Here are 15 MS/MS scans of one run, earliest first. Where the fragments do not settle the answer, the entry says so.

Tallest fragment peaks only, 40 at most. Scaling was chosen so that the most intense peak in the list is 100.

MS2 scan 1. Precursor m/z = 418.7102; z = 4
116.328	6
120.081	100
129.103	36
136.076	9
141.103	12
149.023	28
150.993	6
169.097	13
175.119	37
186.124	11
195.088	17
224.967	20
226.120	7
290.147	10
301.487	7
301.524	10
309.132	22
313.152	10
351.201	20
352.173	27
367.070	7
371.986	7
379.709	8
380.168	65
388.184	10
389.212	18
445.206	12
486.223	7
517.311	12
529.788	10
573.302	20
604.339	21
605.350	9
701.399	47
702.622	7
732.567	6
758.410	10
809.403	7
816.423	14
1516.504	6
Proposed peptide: HGGGAFSGK[Carbamidomethyl]DPSKVDR
Probability: 0.75
Not ruled out: n/a
Explained peaks:
120.081 imm F
175.119 y1
195.088 b2
290.147 y2
309.132 b4
351.201 y6²⁺
352.173 a5
380.168 b5
389.212 y3
445.206 internal SGK[Carbamidomethyl]D
486.223 b10²⁺
517.311 y4
529.788 y9²⁺
573.302 y10²⁺
604.339 y5
701.399 y6
816.423 y7

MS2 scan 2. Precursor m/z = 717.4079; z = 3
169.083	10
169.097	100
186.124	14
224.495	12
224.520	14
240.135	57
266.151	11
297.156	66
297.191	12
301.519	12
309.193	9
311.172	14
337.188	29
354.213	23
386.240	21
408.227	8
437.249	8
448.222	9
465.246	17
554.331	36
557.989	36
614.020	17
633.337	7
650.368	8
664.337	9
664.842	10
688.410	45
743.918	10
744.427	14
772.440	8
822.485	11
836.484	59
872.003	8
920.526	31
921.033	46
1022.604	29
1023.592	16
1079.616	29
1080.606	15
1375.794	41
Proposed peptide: AAPAPAPAQPAKPAATK[Carbamidomethyl]PAPAAK
Probability: 0.25
Not ruled out: AAPAPAPAQPAK[Carbamidomethyl]PAATKPAPAAK 0.15
Positional isomers that this scan does not fully resolve.
Explained peaks for the leading candidate:
240.135 b3
266.151 internal PAP
297.156 internal PAQ
297.191 internal PAK
311.172 b4
337.188 internal APAP
354.213 internal K[Carbamidomethyl]PA
386.240 y4
408.227 b5
465.246 internal PAPAQ
554.331 y6
688.410 y14²⁺
743.918 y15-NH3²⁺
822.485 y8-H2O
836.484 y17²⁺
872.003 y18²⁺
920.526 y19²⁺
921.033 y19²⁺ M+1
1079.616 y11
1375.794 y14

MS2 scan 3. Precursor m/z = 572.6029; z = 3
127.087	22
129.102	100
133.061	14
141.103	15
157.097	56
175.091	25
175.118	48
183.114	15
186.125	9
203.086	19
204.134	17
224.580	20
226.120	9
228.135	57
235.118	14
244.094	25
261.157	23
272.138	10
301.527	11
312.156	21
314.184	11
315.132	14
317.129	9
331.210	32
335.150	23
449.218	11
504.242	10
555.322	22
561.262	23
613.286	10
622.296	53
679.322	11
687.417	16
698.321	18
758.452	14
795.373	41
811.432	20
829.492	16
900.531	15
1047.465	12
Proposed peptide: GVAMNPVDHPHGGGE[Carbamidomethyl]GK
Probability: 0.40
Not ruled out: GVAMNPVDHPHGGGEGK[Carbamidomethyl] 0.25; GVAMNPVDHPH[Carbamidomethyl]GGGEGK 0.05
Positional isomers that this scan does not fully resolve.
Explained peaks for the leading candidate:
129.102 a2
157.097 b2
175.091 internal AM-CO
186.125 y2-H2O
203.086 internal AM
204.134 y2
228.135 b3
235.118 internal HP
244.094 internal GE[Carbamidomethyl]
312.156 internal PVD
317.129 internal AMN
449.218 internal PVDH
504.242 y5
561.262 y6
613.286 y12-H2O²⁺
622.296 y12²⁺
679.322 y13²⁺
698.321 y7
795.373 y8
1047.465 y10

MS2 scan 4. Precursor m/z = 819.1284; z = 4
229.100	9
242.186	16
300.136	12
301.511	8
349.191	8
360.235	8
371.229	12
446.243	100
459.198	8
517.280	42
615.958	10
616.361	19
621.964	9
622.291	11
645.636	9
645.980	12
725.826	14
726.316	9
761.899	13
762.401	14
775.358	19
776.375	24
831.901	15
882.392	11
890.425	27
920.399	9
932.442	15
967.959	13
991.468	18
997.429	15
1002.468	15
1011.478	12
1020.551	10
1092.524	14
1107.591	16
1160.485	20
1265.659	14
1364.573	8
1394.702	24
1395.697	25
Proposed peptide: GVNQDKYDAANHHVISNASC[Carbamidomethyl]TTNC[Carbamidomethyl]VAPMAK
Probability: 0.90
Not ruled out: n/a
Molecular formula: C134H213N43O47S3; Mass error: +2.6 ppm; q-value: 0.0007; From protein: Type I glyceraldehyde-3-phosphate dehydrogenase (gap, A0ABY6I3E6); Organism: Streptomyces peucetius; Cleavage: one end was not made by the enzyme
Explained peaks:
229.100 internal PM
300.136 internal APM
349.191 y3
446.243 y4
517.280 y5
621.964 b17³⁺
645.636 b18³⁺
725.826 b13²⁺
775.358 b14²⁺
776.375 y7
831.901 b15²⁺
890.425 y8
920.399 b8
932.442 b17²⁺
967.959 b18²⁺
991.468 y9
1002.468 b19-H2O²⁺
1011.478 b19²⁺
1092.524 y10

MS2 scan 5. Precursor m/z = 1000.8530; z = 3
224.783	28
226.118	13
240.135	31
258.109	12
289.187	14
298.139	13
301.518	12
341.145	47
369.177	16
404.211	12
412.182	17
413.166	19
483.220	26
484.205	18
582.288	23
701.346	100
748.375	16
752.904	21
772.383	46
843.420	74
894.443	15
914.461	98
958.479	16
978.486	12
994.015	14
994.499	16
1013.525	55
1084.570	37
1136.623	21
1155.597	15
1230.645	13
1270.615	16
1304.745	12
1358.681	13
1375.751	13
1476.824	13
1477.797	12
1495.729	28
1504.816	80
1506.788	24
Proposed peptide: EKLGVGVRPEAPAAEPGADAAVAAAPAEDAAK via the M+1 peak
Probability: 0.90
Not ruled out: n/a
Molecular formula: C129H211N37O45; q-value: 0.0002
Explained peaks:
226.118 internal PGA
240.135 b2-H2O
258.109 internal ADA
289.187 y3
298.139 internal PEA
341.145 internal PGAD
369.177 internal EAPA
404.211 y4
412.182 internal PGADA
413.166 internal PAED
483.220 internal PGADAA
484.205 internal PAEDA
701.346 y7
748.375 y17²⁺
752.904 b15²⁺
772.383 y8
843.420 y9
914.461 y10
958.479 b20²⁺
994.015 b21²⁺
994.499 precursor-H2O³⁺
1013.525 y11
1084.570 y12
1136.623 b11
1155.597 y13
1270.615 y14
1304.745 b13
1375.751 b14
1476.824 a15
1495.729 y17
1504.816 b15

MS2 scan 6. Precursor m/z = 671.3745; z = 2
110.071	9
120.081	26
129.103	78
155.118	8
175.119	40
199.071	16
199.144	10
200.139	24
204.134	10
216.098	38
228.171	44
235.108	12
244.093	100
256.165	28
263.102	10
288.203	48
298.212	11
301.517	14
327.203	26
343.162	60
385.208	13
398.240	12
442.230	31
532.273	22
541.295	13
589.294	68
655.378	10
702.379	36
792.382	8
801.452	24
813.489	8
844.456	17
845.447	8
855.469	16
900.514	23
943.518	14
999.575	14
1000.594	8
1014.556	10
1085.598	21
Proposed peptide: [Carbamidomethyl]-GEVVVVIGPSGSGK
Probability: 0.65
Not ruled out: GE[Carbamidomethyl]VVVVIGPSGSGK 0.10
Positional isomers that this scan does not fully resolve.
Explained peaks for the leading candidate:
129.103 y1-H2O
199.144 internal VV
204.134 y2
216.098 a2
244.093 b2
298.212 internal VVV
343.162 b3
442.230 b4
532.273 y6
541.295 b5
589.294 y7
702.379 y8
801.452 y9
900.514 y10
999.575 y11

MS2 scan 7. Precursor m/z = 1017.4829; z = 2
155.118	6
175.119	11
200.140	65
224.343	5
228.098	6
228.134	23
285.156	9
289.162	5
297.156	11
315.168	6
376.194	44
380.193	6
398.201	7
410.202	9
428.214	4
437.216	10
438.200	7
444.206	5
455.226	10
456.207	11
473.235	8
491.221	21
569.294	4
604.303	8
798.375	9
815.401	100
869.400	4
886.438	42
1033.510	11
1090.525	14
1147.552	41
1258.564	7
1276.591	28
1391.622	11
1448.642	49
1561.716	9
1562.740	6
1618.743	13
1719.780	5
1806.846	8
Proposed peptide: [Carbamidomethyl]-GLSTGLGDEGGFAPNLDSNR
Probability: 0.50
Not ruled out: n/a
Explained peaks:
175.119 y1
200.140 a2
228.134 b2
289.162 y2
297.156 b3-H2O
315.168 b3
376.194 y3
398.201 b4-H2O
455.226 b5-H2O
473.235 b5
491.221 y4
604.303 y5
798.375 y7-NH3
815.401 y7
869.400 b9-H2O
886.438 y8
1033.510 y9
1090.525 y10
1147.552 y11
1276.591 y12
1391.622 y13
1448.642 y14
1561.716 y15
1618.743 y16
1719.780 y17
1806.846 y18

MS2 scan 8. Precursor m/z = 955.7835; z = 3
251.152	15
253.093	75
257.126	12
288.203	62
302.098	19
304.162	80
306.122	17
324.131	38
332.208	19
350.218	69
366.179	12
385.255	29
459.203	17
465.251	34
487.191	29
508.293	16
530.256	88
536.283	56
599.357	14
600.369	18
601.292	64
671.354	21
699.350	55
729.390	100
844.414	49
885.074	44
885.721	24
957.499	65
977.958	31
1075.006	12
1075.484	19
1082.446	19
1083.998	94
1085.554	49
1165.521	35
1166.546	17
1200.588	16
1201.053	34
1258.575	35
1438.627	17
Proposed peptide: VLHDAYPDLNEASAFDQIDKAPEER and a sodium ion in place of a proton (+21.982 Da), position not fixed by the fragments
Probability: 0.90
Not ruled out: n/a
From protein: Elongation factor Tu (tuf, A0ABY6ICY7); Organism: Streptomyces peucetius
Explained peaks:
251.152 internal LH
253.093 internal HD
304.162 y2
324.131 internal HDA
332.208 b3-H2O
350.218 b3
366.179 internal LHD
465.251 b4
487.191 internal HDAY
530.256 y4
536.283 b5
601.292 y5
671.354 a6
699.350 b6
729.390 y6
844.414 y7
957.499 y8
977.958 y17²⁺
1075.006 y19-H2O²⁺
1075.484 y19-NH3²⁺
1083.998 y19²⁺
1085.554 y9
1165.521 y20²⁺
1200.588 y10
1201.053 y21²⁺
1258.575 y22²⁺

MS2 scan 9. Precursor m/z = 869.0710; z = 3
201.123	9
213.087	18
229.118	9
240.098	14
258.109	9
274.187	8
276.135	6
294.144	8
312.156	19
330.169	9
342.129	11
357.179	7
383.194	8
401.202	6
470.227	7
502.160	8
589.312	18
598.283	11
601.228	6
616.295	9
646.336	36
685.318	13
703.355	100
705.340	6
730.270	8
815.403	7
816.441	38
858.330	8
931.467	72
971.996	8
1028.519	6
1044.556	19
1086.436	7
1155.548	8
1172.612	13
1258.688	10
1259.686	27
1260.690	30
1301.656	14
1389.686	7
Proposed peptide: ETVASGASPDEC[Carbamidomethyl]VEQIDIGGPSMVR via the M+1 peak
Probability: 0.99
Not ruled out: n/a
Molecular formula: C106H174N30O42S2; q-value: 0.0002; From protein: Bifunctional purine biosynthesis protein PurH (purH, A0ABY6IB58); Organism: Streptomyces peucetius
Explained peaks:
201.123 internal TV
213.087 b2-H2O
229.118 internal VE
240.098 internal EQ-H2O
258.109 internal EQ
274.187 y2
312.156 b3-H2O
330.169 b3
342.129 internal PDE
357.179 internal VEQ
383.194 b4-H2O
401.202 b4
470.227 b5-H2O
502.160 internal PDEC[Carbamidomethyl]
589.312 y5
598.283 b7-H2O
601.228 internal PDEC[Carbamidomethyl]V
616.295 b7
646.336 y6
685.318 b8-H2O
703.355 y7
730.270 internal PDEC[Carbamidomethyl]VE
816.441 y8
931.467 y9
1044.556 y10
1172.612 y11
1301.656 y12

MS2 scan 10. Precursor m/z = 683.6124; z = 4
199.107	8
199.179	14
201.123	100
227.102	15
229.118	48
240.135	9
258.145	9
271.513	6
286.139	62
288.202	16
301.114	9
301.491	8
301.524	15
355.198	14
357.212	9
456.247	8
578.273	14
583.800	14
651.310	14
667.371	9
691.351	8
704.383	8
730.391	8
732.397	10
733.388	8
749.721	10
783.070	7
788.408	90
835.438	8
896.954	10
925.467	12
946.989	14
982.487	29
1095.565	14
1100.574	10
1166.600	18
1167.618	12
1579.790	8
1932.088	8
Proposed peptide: DLGVTPEKVNVN[Deamidated]GGAIALGHPIGMSGAR
Probability: 0.70
Not ruled out: DLGVTPEKVN[Deamidated]VNGGAIALGHPIGMSGAR 0.05
Positional isomers that this scan does not fully resolve.
Explained peaks for the leading candidate:
199.107 internal TP
201.123 a2
227.102 internal PE
229.118 b2
258.145 a3
286.139 b3
301.114 internal N[Deamidated]GGA
355.198 internal PEK
357.212 internal EKV
456.247 internal TPEK
578.273 y6
583.800 y12²⁺
667.371 internal PEKVNV
691.351 y7
704.383 y15²⁺
783.070 y24³⁺
788.408 y8
896.954 y19²⁺
925.467 y9
982.487 y10
1095.565 y11
1166.600 y12
1579.790 y17

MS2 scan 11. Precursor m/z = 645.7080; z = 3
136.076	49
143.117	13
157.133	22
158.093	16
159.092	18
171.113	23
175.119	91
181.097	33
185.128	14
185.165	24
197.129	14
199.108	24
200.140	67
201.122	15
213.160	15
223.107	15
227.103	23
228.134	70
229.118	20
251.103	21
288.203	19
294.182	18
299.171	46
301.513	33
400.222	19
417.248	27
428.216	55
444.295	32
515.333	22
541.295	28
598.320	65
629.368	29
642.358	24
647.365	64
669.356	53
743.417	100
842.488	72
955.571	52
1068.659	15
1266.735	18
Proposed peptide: [Carbamidomethyl]-VAAELGAPTILVNNAGVLR
Probability: 0.75
Not ruled out: n/a
Explained peaks:
143.117 internal LG-CO
158.093 y1-NH3
171.113 internal LG
175.119 y1
181.097 internal PT-H2O
185.165 internal LV-CO
199.108 internal PT
200.140 a2
213.160 internal LV
228.134 b2
288.203 y2
299.171 b3
400.222 a4
428.216 b4
444.295 y4
515.333 y5
541.295 b5
598.320 b6
629.368 y6
669.356 b7
743.417 y7
842.488 y8
955.571 y9
1068.659 y10
1266.735 y12

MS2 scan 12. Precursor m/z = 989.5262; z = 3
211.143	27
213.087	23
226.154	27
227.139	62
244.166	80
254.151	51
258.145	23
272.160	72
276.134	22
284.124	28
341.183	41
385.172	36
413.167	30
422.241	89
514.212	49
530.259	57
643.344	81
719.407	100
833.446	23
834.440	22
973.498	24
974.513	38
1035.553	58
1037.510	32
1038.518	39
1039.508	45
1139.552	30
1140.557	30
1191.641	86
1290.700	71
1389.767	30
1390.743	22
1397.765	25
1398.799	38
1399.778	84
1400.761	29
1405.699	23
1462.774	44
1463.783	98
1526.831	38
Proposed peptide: [Carbamidomethyl]-ITSGNLAELIDQQHVVGVTTNPSIFQK
Probability: 0.40
Not ruled out: n/a
Explained peaks:
244.166 a2
254.151 b2-H2O
258.145 y2-NH3
272.160 b2
276.134 internal FQ
341.183 b3-H2O
422.241 y3
530.259 b5
643.344 b6
719.407 y6
833.446 y7
1035.553 y9
1191.641 y11
1290.700 y12
1389.767 y13
1526.831 y14

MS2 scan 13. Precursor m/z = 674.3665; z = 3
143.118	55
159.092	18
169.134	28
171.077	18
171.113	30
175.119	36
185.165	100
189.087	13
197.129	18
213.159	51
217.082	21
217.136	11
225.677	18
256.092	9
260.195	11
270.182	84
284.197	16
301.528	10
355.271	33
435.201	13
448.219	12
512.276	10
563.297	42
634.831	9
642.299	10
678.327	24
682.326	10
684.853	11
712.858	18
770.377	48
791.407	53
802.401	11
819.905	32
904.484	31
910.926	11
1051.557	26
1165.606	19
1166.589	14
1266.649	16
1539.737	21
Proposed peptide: VLGIVN[Deamidated]GTTNFILDKMER
Probability: 0.90
Not ruled out: n/a
Molecular formula: C89H149N23O28S; Mass error: +5.6 ppm
Explained peaks:
143.118 internal LG-CO
171.113 internal LG
175.119 y1
185.165 a2
213.159 b2
270.182 b3
284.197 internal LGI
435.201 y3
563.297 y4
678.327 y5
712.858 y12²⁺
770.377 y13²⁺
791.407 y6
819.905 y14²⁺
904.484 y7
1051.557 y8
1165.606 y9
1266.649 y10
1539.737 y13

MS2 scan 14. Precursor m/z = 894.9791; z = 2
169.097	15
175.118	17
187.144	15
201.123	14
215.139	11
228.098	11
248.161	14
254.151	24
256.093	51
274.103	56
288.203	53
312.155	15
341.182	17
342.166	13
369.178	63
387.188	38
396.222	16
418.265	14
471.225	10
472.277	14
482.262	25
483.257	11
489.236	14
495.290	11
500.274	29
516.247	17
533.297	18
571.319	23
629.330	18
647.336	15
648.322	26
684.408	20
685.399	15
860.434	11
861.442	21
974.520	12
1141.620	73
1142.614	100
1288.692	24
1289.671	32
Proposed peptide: DGTLLFPAINVN[Deamidated]DAVTK
Probability: 0.98
Not ruled out: n/a
Molecular formula: C80H129N19O27; Mass error: +7.3 ppm; From protein: Adenosylhomocysteinase (ahcY, A0ABY6I9L0); Organism: Streptomyces peucetius
Explained peaks:
169.097 internal PA
187.144 internal TL-CO
201.123 internal VT
215.139 internal TL
248.161 y2
256.093 b3-H2O
274.103 b3
369.178 b4-H2O
387.188 b4
396.222 internal PAIN
418.265 y4
472.277 a5
482.262 b5-H2O
495.290 internal PAINV
500.274 b5
533.297 y5
629.330 b6-H2O
647.336 b6
648.322 y6
861.442 y8
974.520 y9
1141.620 b11
1142.614 y11
1289.671 y12

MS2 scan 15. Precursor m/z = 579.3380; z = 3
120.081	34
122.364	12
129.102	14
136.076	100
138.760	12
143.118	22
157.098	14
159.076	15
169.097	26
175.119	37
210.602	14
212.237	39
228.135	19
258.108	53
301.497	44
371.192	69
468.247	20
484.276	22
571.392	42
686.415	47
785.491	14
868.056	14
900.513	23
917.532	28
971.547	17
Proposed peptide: [Carbamidomethyl]-AELIPAIADVDAILVR
Probability: 0.65
Not ruled out: AE[Carbamidomethyl]LIPAIADVDAILVR 0.05
Positional isomers that this scan does not fully resolve.
Explained peaks for the leading candidate:
169.097 internal PA
175.119 y1
258.108 b2
371.192 b3
468.247 internal PAIAD
484.276 b4
571.392 y5
686.415 y6
785.491 y7
900.513 y8
971.547 y9

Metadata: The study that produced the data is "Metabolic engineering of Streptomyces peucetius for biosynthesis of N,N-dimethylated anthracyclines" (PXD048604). Biological source: Streptomyces peucetius subsp. caesius. Proteins were digested with trypsin. For these measurements the instrument was Q Exactive HF and fragmentation was done by HCD.